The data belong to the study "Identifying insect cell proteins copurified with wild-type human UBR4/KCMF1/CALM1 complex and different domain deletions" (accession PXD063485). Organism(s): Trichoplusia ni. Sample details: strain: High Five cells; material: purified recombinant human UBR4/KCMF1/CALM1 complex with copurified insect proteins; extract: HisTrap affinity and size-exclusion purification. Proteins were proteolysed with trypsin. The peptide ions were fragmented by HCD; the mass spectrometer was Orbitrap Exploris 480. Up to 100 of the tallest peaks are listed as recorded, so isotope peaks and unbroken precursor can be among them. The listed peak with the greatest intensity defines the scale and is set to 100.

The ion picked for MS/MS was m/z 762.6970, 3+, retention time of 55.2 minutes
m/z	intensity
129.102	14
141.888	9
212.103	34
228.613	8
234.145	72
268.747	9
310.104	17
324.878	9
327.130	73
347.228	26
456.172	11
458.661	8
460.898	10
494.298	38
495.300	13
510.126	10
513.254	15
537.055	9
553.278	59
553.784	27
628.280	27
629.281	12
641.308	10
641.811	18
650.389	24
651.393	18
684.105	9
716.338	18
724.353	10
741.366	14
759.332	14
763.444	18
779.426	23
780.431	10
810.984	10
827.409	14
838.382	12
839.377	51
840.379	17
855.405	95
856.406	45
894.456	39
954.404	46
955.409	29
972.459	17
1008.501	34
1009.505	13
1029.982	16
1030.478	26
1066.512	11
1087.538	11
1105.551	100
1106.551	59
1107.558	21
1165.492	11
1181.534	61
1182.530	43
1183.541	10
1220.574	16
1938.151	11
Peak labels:
- 234.145: y2 +SK
- 347.228: y3 +I
- 494.298: y4 +F
- 650.389: y6 +GV
- 779.426: y7 +E
- 894.456: y8 +D
- 1008.501: y9 +N
- 1105.551: y10 +P
- 553.278: y10++
- 1220.574: y11 +D
- 716.338: y13++ +PN
- 972.459: y18++
- 1029.982: y19++ +N[Deamidated]
- 741.366: b8
- 855.405: b9 +N
- 1066.512: b11 +PN
- 1181.534: b12 +D
- 129.102: y1-H2O
- 1087.538: y10-H2O
- 838.382: b9-NH3
- 827.409: a9
- 212.103: int NP
- 327.130: int PND
- 456.172: int PNDE
- 495.300: y4 isotope
- 553.784: y10++ isotope
- 651.393: y6 isotope
- 780.431: y7 isotope
- 856.406: b9 isotope
- 1009.505: y9 isotope
- 1030.478: y19++ isotope
- 1106.551: y10 isotope
- 1107.558: y10 2nd isotope
- 1182.530: b12 isotope
- 1183.541: b12 2nd isotope
Best match: GGLN[Deamidated]GQRGNPNDPNDEGVFISK 98%
Modified residues: deamidation on N4; Precursor error: +0.8 ppm; Intensity explained: 74%; Bonds covered: 13 of 21; Organism: Trichoplusia ni; Order taken from the database: G1-L3, G5-G8, P10-N11, G17-V18, S21-K22